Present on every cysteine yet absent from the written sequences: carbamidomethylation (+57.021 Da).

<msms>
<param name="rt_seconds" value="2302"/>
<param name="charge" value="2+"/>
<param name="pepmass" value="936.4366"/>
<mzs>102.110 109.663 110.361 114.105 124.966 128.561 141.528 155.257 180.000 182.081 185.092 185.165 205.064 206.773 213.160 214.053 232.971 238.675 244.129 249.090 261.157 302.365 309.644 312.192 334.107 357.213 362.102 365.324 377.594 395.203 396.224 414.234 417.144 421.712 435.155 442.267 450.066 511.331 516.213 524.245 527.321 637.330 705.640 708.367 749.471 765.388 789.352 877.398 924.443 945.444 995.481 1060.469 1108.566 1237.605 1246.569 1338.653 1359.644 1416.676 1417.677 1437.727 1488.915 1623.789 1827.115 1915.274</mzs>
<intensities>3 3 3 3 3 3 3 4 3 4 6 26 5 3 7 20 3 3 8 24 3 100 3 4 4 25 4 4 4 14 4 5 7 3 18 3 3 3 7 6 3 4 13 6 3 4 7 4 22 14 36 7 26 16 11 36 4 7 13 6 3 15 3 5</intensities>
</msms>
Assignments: y3 at 395.203, y4 at 524.245, y5 at 637.330, y6 at 708.367, y8 at 924.443, y9 at 995.481, y10 at 1108.566, y11 at 1237.605, y12 at 1338.653, y13 at 1437.727, y15 at 1623.789, b2 at 249.090, b4 at 435.155, b8 at 877.398, b2-CH4SO at 185.092, b4-H2O at 417.144, b5-H2O at 516.213, int. M[+15.9949]GE at 334.107
Possible sequences:
#1 TM[+15.9949]GEVTEIASEAIEGYR (0.99)
Theoretical neutral mass: 1870.8619 Da; Bonds covered: 11 of 16; Species: Legionella pneumophila; Measured neutral mass: 1870.859 Da

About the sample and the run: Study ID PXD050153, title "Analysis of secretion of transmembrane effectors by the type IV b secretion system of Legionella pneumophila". Sample origin: Legionella pneumophila. Proteolysis: trypsin. The peptide ions were fragmented by HCD; the mass spectrometer was Q Exactive.